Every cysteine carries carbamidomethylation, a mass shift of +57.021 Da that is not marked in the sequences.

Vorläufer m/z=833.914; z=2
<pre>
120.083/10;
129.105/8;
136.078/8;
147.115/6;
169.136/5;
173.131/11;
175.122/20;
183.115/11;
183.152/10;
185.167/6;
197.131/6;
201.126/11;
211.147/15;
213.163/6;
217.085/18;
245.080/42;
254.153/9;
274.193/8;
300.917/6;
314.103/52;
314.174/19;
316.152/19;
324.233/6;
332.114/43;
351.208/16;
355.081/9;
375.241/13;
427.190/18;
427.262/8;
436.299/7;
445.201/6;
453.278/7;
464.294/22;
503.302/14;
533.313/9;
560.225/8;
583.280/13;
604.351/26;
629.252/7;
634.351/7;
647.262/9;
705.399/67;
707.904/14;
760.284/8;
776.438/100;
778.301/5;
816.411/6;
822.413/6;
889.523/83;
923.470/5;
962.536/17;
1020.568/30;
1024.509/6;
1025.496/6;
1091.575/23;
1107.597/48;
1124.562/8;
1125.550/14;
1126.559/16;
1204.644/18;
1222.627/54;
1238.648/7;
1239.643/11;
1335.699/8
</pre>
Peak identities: [(175.122, "y1"), (274.193, "y2"), (375.241, "y3"), (503.302, "y4"), (604.351, "y5"), (705.399, "y6"), (776.438, "y7"), (889.523, "y8"), (1020.568, "y9"), (1107.597, "y10"), (1222.627, "y11"), (1335.699, "y12"), (245.080, "b2"), (332.114, "b3"), (445.201, "b4"), (560.225, "b5"), (647.262, "b6"), (778.301, "b7"), (314.103, "b3-H2O"), (427.190, "b4-H2O"), (629.252, "b6-H2O"), (760.284, "b7-H2O"), (217.085, "a2"), (173.131, "int. SL-CO"), (183.115, "int. SL-H2O"), (201.126, "int. SL"), (316.152, "int. SLD")]
Top hit: DESLDSMLATTQTVR (0.99)
Modified residues: none
Theoretical neutral mass: 1665.7880 Da
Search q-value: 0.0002
From protein: ABC transporter ATP-binding protein (yhcH, A0A1D2JW17)
Neutral mass: 1665.813 Da
Residues whose order the peaks leave open: D1-E2

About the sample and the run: Recorded for this sample: material: bacterial cells; medium: meat simulation medium; time: exponential growth phase. Digest: trypsin. Instrument: Q Exactive HF-X; fragmentation: HCD.